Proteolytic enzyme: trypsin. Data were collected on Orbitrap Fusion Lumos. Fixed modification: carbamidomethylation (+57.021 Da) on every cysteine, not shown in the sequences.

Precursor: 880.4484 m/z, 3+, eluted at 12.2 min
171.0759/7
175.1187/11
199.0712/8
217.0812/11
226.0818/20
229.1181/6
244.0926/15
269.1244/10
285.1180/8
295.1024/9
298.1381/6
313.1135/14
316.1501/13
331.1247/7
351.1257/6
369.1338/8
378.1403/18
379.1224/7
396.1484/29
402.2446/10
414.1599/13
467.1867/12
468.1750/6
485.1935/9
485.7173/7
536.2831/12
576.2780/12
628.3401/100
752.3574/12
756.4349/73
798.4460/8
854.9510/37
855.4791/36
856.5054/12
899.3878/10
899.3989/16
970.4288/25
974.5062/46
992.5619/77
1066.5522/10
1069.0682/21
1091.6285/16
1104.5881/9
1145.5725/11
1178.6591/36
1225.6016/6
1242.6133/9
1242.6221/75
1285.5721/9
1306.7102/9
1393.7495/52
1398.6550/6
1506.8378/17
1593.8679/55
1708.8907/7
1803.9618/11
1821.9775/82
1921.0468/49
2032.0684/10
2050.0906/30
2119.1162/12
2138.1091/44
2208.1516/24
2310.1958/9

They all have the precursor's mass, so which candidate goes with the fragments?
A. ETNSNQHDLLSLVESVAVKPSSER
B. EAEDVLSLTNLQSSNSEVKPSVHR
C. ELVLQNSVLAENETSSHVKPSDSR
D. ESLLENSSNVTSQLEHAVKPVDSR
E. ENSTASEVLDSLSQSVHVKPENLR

E fits best.

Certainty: 99%
Fragment annotation: 175.1187 = y1, 199.0712 = int. SE-H2O, 217.0812 = int. SE, 226.0818 = b2-H2O, 229.1181 = int. EV, 244.0926 = b2, 298.1381 = int. SEV-H2O, 313.1135 = b3-H2O, 316.1501 = int. SEV, 331.1247 = b3, 402.2446 = y3, 414.1599 = b4-H2O, 485.1935 = b5-H2O, 628.3401 = y5, 756.4349 = y6, 854.9510 = y15^2, 992.5619 = y8, 1069.0682 = y19^2, 1091.6285 = y9, 1104.5881 = y20^2, 1178.6591 = y10, 1306.7102 = y11, 1393.7495 = y12, 1506.8378 = y13, 1593.8679 = y14, 1708.8907 = y15, 1803.9618 = y16-H2O, 1821.9775 = y16, 1921.0468 = y17, 2032.0684 = y18-H2O, 2050.0906 = y18, 2119.1162 = y19-H2O, 2208.1516 = y20